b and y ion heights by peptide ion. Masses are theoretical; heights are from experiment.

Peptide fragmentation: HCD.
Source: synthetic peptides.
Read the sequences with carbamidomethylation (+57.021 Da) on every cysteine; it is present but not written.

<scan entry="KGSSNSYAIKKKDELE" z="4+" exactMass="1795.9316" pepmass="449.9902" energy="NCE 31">
<Mz>889.499 761.404 719.383 662.361 633.309 618.845 561.263 550.633 537.314 501.795 474.231 445.253 441.910 412.899 360.188 281.135 273.156 261.145 237.619 186.124 148.060</Mz>
<intensity>1041 1876 417 3126 521 3647 2291 1041 10000 1667 2291 1667 208 312 1979 312 625 834 208 417 6668</intensity>
<ann>"y7" "y6" "y12^2" "y11^2" "y5" "y10^2" "b6" "b15^3" "y9^2" "y8^2" "b5" "y7^2" "y11^3" "y10^3" "b4" "b6^2" "b3" "y2" "b5^2" "b2" "y1"</ann>
</scan>

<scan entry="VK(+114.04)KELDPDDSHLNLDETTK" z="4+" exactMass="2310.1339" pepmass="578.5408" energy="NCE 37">
<Mz>1484.686 1387.634 1272.607 1241.601 1157.580 1070.548 985.471 933.489 921.424 917.453 856.902 827.462 820.405 803.397 800.360 746.376 742.847 738.029 722.350 712.435 706.362 694.320 689.833 657.316 636.807 621.304 599.351 593.278 579.293 577.788 535.934 535.777 520.275 495.567 478.251 470.309 462.761 414.235 356.721 349.208 347.185 342.214 300.179 248.160 175.108 147.113</Mz>
<intensity>500 500 400 300 700 1300 300 6099 300 300 300 2200 9199 1500 1100 400 10000 200 400 1500 3701 4299 500 200 2600 400 2700 5498 3201 700 300 2900 400 3101 5898 900 200 3799 800 6201 200 2600 400 7300 200 7300</intensity>
<ann>"y13" "y12" "y11" "b10" "y10" "y9" "y17^2" "y8" "y16^2" "b15^2" "y15^2" "b6" "y7" "b13^2" "y14^2" "b12^2" "y13^2" "y18^3" "b18^3" "b5" "y6" "y12^2" "b11^2" "y17^3" "y11^2" "b10^2" "b4" "y5" "y10^2" "b9^2" "b13^3" "y9^2" "b8^2" "y13^3" "y4" "b3" "b7^2" "b6^2" "b5^2" "y3" "b8^3" "b2" "b4^2" "y2" "y3^2" "y1"</ann>
</scan>

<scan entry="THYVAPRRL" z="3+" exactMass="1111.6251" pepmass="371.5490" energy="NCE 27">
<Mz>612.394 506.296 501.246 437.767 402.177 356.235 306.701 239.114</Mz>
<intensity>100 1200 100 10000 200 1200 200 1801</intensity>
<ann>"y5" "y8^2" "b4" "y7^2" "b3" "y6^2" "y5^2" "b2"</ann>
</scan>